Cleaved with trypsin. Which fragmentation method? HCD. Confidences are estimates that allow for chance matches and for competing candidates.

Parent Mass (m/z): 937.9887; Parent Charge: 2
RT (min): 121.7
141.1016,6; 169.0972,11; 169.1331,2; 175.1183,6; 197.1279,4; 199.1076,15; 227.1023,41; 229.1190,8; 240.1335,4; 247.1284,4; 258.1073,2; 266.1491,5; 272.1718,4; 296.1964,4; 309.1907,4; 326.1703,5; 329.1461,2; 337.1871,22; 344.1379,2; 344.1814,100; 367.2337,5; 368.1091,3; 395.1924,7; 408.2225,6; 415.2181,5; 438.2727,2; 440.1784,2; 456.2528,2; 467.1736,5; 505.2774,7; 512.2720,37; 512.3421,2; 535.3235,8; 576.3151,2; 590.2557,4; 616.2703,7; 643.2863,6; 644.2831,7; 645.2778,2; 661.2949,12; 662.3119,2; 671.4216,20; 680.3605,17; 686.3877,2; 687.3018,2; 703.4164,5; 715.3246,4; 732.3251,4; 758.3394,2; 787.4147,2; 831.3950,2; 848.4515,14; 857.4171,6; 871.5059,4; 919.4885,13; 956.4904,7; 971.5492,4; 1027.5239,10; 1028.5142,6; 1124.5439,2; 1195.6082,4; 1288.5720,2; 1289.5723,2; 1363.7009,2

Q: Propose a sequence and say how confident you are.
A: FGQGEAAPVVAPAPAPAPEV
Conf.: 99%

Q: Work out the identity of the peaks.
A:
247.1284 y2
344.1814 y3
415.2181 y4
512.2720 y5
680.3605 y7
848.4515 y9
919.4885 y10
590.2557 b6
661.2949 b7
758.3394 b8
857.4171 b9
956.4904 b10
1027.5239 b11
1195.6082 b13
1363.7009 b15
229.1190 y2-H2O
326.1703 y3-H2O
643.2863 b7-H2O
141.1016 int AP-CO
169.0972 int AP
169.1331 int PV-CO
197.1279 int PV
199.1076 int PE-CO
227.1023 int PE
240.1335 int AAP
258.1073 int GEA
266.1491 int PAP
296.1964 int PVV
329.1461 int GEAA
337.1871 int APAP
367.2337 int APVV
395.1924 int PAPE
505.2774 int PAPAPA
535.3235 int PVVAPA

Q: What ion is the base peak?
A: For m/z 344.1814, the assignment is y3: the last 3 residues (PEV), charge 1+.

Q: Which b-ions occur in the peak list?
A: b6, b7, b8, b9, b10, b11, b13 and b15.

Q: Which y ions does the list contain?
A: y2, y3, y4, y5, y7, y9 and y10.

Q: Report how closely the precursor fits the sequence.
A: From the calculated m/z, 937.9860, an error of +2.9 ppm follows.